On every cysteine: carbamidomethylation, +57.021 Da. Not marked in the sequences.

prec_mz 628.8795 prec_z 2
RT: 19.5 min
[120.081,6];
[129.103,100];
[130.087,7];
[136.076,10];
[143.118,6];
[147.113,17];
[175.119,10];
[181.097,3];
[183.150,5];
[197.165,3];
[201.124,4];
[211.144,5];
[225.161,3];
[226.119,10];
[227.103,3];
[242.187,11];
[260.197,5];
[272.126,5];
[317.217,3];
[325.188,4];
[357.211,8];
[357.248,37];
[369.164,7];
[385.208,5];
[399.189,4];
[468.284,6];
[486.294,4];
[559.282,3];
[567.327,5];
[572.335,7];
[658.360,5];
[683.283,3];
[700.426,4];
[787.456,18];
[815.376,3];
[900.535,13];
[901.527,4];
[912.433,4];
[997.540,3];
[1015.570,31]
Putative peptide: LKDISTLEPLK
Probability correct: 65%
Other possibilities: IKDLSTIEPLK 30%
I/L variants: identical fragment masses.
Measured neutral mass: 1255.744 Da
Peak assignments for the first candidate:
[120.081,6] "none";
[129.103,100] "y1-H2O";
[130.087,7] "y1-NH3";
[136.076,10] "none";
[143.118,6] "none";
[147.113,17] "y1";
[175.119,10] "none";
[181.097,3] "none";
[183.150,5] "int PL-CO";
[197.165,3] "none";
[201.124,4] "int IS";
[211.144,5] "int PL";
[225.161,3] "b2-NH3";
[226.119,10] "none";
[227.103,3] "int EP";
[242.187,11] "b2";
[260.197,5] "y2";
[272.126,5] "none";
[317.217,3] "none";
[325.188,4] "none";
[357.211,8] "b3";
[357.248,37] "y3";
[369.164,7] "none";
[385.208,5] "none";
[399.189,4] "none";
[468.284,6] "y4-H2O";
[486.294,4] "y4";
[559.282,3] "none";
[567.327,5] "none";
[572.335,7] "y10++";
[658.360,5] "none";
[683.283,3] "none";
[700.426,4] "y6";
[787.456,18] "y7";
[815.376,3] "none";
[900.535,13] "y8";
[901.527,4] "none";
[912.433,4] "none";
[997.540,3] "none";
[1015.570,31] "y9"

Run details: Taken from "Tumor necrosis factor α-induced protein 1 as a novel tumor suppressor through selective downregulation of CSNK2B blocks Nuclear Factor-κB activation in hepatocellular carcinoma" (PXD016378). The material is from Homo sapiens. Sample conditions: strain: MHCC97H; material: cells; genotype: overexpression of Myc-tagged TNFAIP1; treatment: anti-Myc co-immunoprecipitation; extract: anti-Myc pull-down, in-gel tryptic digest. Digestion: trypsin. Fragmentation was carried out by HCD, with Q Exactive HF-X as the instrument.